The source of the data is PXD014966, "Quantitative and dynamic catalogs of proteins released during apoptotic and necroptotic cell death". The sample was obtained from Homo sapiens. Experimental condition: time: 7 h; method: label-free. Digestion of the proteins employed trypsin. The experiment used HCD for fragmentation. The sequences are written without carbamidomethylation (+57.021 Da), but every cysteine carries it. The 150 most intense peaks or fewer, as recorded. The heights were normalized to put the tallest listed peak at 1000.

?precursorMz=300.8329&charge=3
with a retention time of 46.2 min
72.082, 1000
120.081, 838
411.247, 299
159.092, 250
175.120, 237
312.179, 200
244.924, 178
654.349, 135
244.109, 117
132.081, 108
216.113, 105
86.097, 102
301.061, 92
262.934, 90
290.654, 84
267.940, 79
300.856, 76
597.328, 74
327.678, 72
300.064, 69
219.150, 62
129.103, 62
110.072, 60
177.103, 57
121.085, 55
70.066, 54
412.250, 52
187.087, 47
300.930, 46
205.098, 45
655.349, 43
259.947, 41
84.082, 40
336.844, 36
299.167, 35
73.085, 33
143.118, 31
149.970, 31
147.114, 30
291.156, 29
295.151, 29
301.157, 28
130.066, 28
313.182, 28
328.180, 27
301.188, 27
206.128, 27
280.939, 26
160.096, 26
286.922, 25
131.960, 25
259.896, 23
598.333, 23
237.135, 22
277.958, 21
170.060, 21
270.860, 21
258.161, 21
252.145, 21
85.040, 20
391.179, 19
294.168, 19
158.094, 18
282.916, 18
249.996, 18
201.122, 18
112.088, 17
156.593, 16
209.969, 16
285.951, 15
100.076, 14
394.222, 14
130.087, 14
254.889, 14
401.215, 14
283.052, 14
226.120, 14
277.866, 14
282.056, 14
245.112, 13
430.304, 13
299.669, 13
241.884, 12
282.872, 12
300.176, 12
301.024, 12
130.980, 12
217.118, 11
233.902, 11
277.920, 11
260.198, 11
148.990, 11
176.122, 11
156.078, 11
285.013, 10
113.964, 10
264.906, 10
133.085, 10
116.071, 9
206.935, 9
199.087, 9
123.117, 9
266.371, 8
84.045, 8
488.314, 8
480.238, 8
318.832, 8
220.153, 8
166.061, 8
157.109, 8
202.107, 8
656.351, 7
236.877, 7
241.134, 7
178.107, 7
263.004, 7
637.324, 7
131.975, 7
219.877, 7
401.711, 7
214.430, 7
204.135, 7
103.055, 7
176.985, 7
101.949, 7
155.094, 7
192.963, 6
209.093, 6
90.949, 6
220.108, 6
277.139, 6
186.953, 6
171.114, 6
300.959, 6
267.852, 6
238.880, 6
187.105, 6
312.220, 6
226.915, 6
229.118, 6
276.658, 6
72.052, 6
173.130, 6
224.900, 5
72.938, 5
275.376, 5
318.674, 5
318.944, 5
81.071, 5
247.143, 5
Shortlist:
#1 VFGWVHR: very high, 99%
Chemical formula: C44H61N13O8
Error: +0.3 ppm
Matched intensity: 66%
Bond coverage: 6 of 6
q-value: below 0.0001
Protein match: Asparagine--tRNA ligase, cytoplasmic (NARS1, O43776)
Protein positions: 130-136
Taxon: Homo sapiens
Observed mass: 899.477 Da
Ions assigned: 175.120 -> y1 | 312.179 -> y2 | 156.593 -> y2²⁺ | 411.247 -> y3 | 206.128 -> y3²⁺ | 597.328 -> y4 | 299.167 -> y4²⁺ | 654.349 -> y5 | 327.678 -> y5²⁺ | 401.215 -> y6²⁺ | 247.143 -> b2 | 157.109 -> y1-H2O | 158.094 -> y1-NH3 | 294.168 -> y2-H2O | 295.151 -> y2-NH3 | 394.222 -> y3-NH3 | 290.654 -> y4-NH3²⁺ | 637.324 -> y5-NH3 | 219.150 -> a2 | 177.103 -> int. FG-CO | 205.098 -> int. FG | 216.113 -> int. GW-CO | 237.135 -> int. VH | 244.109 -> int. GW | 391.179 -> int. FGW | 480.238 -> int. GWVH | 72.082 -> imm V | 110.072 -> imm H | 112.088 -> imm R-NH3 | 120.081 -> imm F | 159.092 -> imm W | 73.085 -> imm V+i | 121.085 -> imm F+i | 160.096 -> imm W+i | 176.122 -> y1+i | 178.107 -> int. FG-CO+i | 217.118 -> int. GW-CO+i | 220.153 -> a2+i | 245.112 -> int. GW+i | 291.156 -> y4-NH3²⁺+i | 299.669 -> y4²⁺+i | 313.182 -> y2+i | 328.180 -> y5²⁺+i | 412.250 -> y3+i | 598.333 -> y4+i | 655.349 -> y5+i | 656.351 -> y5+2i